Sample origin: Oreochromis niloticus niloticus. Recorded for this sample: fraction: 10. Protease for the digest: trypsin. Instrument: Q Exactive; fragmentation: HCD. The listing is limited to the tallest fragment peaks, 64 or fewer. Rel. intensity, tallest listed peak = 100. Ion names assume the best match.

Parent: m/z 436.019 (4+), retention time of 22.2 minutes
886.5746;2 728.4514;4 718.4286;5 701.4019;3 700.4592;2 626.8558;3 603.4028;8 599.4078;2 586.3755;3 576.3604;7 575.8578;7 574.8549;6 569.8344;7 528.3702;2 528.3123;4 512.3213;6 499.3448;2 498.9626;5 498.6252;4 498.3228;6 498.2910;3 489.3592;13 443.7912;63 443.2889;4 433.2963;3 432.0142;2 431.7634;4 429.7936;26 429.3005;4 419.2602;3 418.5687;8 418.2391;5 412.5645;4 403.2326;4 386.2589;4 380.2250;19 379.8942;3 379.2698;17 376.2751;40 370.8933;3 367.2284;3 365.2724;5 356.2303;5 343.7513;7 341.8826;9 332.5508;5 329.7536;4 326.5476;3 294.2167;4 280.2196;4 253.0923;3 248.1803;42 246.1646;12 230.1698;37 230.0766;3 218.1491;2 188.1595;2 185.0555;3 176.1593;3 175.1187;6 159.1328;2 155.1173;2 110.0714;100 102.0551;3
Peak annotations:
ion	m/z
y(1)	376.2751
y(2)	489.3592
y(3)	603.4028
y(4)	718.4286
b(1)^2	294.2167
b(2)^2	343.7513
b(3)^2	379.2698
b(4)	886.5746
b(4)^2	443.7912
b(5)^2	512.3213
b(5)^3	341.8826
b(6)^2	569.8344
b(6)^3	380.2250
b(7)^2	626.8558
b(7)^3	418.2391
y(3)-NH3	586.3755
y(4)-NH3	701.4019
prec-NH3^4	431.7634
internal-DN	230.0766
internal-HD	253.0923
Imm-E	102.0551
Imm-H	110.0714
whole tag	230.1698
prec-NH3^4 13C	432.0142
Match: (tmt)-K(tmt)VAEHDNLK(tmt)
Certainty: almost certain
Chemical formula: C69[13C]12H136N17[15N]3O21
Cleavages seen: 8 of 8
Protein's organism: Oreochromis niloticus
Neutral mass: 1740.047 Da